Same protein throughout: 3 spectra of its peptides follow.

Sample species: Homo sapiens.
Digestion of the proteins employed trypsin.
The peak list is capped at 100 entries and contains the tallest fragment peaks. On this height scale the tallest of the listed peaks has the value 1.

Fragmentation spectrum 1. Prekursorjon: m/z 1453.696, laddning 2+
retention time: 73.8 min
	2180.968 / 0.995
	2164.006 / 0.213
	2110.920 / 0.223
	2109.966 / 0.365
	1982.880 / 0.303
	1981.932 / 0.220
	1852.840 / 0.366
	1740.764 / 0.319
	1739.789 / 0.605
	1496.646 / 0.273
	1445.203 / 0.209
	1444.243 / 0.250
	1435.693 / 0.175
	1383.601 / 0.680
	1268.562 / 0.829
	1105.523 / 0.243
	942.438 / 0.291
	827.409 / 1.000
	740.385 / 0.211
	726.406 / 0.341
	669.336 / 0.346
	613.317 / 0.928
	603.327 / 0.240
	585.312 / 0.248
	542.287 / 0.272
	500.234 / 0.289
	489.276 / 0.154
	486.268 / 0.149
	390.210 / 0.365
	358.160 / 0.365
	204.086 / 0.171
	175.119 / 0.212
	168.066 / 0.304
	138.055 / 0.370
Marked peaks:
y1 +R: 175.119
y3 +NT: 390.210
y4 +V: 489.276
y5 +N: 603.327
y6 +H: 740.385
y7 +S: 827.409
y8 +D: 942.438
y9 +Y: 1105.523
y10 +Y: 1268.562
y11 +D: 1383.601
y14 +NEL: 1739.789
y15 +L: 1852.840
y17 +QE: 2109.966
y18 +A: 2180.968
b3 +VEQ(deam): 358.160
b5 +IA: 542.287
b6 +A: 613.317
b7 +I: 726.406
y5-18: 585.312
precursor-17(2+): 1445.203
Top candidate: VEQ(deam)IAAIAQELNELDYYDSHNVNTR
Reliability: 95%
Alternatives: none found

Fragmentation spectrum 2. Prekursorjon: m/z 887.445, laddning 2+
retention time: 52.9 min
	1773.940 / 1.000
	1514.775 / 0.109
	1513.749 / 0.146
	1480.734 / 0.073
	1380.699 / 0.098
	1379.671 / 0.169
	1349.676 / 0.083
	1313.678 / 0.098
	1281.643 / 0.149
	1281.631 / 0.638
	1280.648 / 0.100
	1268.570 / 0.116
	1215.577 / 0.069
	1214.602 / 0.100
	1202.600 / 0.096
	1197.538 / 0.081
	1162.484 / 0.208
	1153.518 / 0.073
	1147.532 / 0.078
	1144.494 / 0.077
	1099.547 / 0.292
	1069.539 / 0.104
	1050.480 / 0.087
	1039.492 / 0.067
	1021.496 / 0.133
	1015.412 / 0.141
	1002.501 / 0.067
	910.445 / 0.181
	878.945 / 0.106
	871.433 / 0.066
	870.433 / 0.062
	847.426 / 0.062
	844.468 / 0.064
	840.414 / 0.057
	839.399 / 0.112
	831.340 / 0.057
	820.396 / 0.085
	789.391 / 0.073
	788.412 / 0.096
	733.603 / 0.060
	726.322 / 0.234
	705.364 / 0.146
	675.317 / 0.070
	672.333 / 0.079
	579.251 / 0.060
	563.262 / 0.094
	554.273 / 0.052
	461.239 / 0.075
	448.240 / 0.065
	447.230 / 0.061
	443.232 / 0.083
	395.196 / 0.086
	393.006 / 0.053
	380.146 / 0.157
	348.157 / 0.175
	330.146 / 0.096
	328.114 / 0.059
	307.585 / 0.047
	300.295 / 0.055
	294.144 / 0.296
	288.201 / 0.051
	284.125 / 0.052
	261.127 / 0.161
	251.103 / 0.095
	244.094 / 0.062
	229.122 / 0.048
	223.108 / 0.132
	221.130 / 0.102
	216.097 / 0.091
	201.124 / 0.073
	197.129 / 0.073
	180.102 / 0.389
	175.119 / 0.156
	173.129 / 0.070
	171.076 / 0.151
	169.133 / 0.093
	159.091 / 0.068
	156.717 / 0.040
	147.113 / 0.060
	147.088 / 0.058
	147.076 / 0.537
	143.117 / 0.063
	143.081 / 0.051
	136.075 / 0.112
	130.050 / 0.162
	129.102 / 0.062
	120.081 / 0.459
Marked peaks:
y1 +Q: 147.076
y2 +F: 294.144
y3 +T: 395.196
y9: 1002.501
y10 +P: 1099.547
y11 +D: 1214.602
y14 +SLV: 1513.749
b2 +IM(ox): 261.127
b3 +S: 348.157
b4 +L: 461.239
b12: 1280.648
b14 +VT: 1480.734
y1-17: 130.050
y8-18: 870.433
y8-17: 871.433
y11-17: 1197.538
y13-17(2+): 705.364
b2-64: 197.129
b3-18: 330.146
b4-18: 443.232
precursor-17(2+): 878.945
imm F: 120.081
b12 13C: 1281.643
Top candidate: IM(ox)SLVDPNHSGLVTFQ
Reliability: 99%
Alternatives: none found

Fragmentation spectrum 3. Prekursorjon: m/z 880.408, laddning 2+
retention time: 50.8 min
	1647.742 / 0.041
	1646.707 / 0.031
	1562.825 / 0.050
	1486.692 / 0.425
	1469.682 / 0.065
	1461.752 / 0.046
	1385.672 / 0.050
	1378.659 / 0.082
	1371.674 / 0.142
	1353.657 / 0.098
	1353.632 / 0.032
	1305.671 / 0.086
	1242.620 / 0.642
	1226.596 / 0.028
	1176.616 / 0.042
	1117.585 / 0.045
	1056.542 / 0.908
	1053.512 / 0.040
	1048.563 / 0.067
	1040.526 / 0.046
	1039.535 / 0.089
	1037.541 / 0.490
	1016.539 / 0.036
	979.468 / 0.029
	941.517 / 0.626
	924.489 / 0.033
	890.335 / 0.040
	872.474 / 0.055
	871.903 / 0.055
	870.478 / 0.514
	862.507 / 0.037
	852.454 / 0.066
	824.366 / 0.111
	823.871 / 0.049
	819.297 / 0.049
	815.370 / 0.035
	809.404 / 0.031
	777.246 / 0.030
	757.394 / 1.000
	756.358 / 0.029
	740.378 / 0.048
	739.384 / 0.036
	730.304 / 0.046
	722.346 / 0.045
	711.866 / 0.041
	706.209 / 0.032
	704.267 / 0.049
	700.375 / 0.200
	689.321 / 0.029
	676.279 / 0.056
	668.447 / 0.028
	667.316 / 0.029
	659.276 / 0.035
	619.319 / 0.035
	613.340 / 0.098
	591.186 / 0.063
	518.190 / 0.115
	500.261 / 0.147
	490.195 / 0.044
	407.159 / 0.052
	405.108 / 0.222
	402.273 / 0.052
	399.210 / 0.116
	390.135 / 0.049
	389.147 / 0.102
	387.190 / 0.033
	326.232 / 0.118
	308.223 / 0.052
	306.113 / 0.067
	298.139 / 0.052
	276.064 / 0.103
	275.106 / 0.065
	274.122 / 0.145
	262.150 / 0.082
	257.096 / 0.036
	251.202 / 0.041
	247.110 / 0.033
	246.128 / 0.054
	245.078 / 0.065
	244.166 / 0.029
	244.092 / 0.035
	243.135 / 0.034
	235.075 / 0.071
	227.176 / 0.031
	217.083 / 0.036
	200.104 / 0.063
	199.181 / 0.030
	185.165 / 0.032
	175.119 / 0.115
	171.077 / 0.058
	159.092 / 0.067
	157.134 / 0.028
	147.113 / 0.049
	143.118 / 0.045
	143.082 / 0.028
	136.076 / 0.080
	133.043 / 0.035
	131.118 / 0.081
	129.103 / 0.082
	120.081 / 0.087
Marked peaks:
y1 +R: 175.119
y2 +S: 262.150
y3 +H: 399.210
y4 +T: 500.261
y5 +L: 613.340
y6 +S: 700.375
y7 +G: 757.394
y8 +L: 870.478
y9 +A: 941.517
y10 +D: 1056.542
y11 +W: 1242.620
y12 +Q(deam): 1371.674
y13 +D: 1486.692
y14 +C(cam): 1646.707
y14(2+): 823.871
b2 +IC(cam): 274.122
b3 +D: 389.147
b4 +Q(deam): 518.190
b5 +W: 704.267
b6 +D: 819.297
b7 +A: 890.335
y7-18: 739.384
y9-17: 924.489
y12-18: 1353.657
a2: 246.128
a4: 490.195
a5: 676.279
int. DQ(deam)-28: 217.083
int. DQ(deam): 245.078
int. C(cam)D: 276.064
int. C(cam)DQ(deam): 405.108
int. C(cam)DQ(deam)W: 591.186
imm C(cam): 133.043
imm W: 159.092
Top candidate: IC(cam)DQ(deam)WDALGSLTHSR
Reliability: 99%
Alternatives: none found

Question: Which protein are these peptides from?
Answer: Alpha-actinin-4 (ACTN4, O43707).

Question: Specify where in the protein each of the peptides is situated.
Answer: VEQIAAIAQELNELDYYDSHNVNTR (470-494), ICDQWDALGSLTHSR (498-512), IMSLVDPNHSGLVTFQ (814-829).

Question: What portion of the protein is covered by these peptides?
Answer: 56 of 911 residues, which is 6%.